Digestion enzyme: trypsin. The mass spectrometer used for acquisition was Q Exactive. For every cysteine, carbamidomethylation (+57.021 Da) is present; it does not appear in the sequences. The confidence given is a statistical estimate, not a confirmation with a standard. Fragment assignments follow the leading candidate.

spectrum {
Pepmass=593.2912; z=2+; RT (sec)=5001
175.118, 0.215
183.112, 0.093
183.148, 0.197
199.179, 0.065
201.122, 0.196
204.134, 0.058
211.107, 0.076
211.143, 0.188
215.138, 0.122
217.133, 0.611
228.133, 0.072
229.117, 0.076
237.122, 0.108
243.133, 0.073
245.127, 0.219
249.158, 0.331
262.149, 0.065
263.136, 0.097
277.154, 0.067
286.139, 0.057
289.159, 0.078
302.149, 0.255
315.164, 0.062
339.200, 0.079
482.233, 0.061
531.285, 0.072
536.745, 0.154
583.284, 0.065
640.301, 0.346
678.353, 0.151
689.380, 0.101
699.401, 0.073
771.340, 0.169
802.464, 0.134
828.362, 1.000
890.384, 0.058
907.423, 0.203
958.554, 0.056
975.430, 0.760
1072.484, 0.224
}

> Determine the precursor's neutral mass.
1184.568 Da = 2 × (m/z − 1.00728).

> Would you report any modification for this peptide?
Modifications to report: none.

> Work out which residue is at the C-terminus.
R (arginine).

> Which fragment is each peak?
* 175.118 = y1
* 183.148 = a2
* 211.143 = b2
* 217.133 = internal PF-CO
* 245.127 = internal PF
* 262.149 = y2
* 302.149 = internal PFG
* 482.233 = y4
* 536.745 = y10²⁺
* 583.284 = y5
* 640.301 = y6
* 771.340 = y7
* 828.362 = y8
* 975.430 = y9
* 1072.484 = y10

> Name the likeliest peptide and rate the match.
IPFGMGTYGSR (secure)

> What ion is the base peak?
m/z 828.362 corresponds to y8, i.e. the last 8 residues (GMGTYGSR), charge 1+.

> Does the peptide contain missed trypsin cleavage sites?
There are none.

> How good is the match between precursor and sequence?
Calculated m/z: 593.2897; error: +2.5 ppm.

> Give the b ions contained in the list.
b2.